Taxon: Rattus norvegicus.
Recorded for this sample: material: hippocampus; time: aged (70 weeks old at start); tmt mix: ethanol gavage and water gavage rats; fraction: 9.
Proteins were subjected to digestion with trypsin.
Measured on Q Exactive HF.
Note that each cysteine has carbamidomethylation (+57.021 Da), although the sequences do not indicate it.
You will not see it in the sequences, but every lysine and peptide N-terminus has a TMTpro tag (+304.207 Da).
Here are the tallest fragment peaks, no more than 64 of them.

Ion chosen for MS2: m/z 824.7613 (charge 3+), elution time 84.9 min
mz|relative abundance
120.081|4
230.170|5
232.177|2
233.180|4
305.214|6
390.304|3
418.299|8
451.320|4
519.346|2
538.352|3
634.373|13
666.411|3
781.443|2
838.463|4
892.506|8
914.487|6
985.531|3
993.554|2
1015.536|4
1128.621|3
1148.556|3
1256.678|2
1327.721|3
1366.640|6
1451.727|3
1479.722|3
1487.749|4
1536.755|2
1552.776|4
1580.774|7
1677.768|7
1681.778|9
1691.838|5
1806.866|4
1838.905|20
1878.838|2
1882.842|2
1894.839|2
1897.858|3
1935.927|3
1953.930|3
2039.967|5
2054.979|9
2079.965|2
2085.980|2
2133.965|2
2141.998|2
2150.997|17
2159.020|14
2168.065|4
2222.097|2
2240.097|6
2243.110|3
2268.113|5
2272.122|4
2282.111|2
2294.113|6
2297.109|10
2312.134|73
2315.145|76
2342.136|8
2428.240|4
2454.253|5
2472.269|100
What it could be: no reliable match
Precursor neutral mass: 2471.262 Da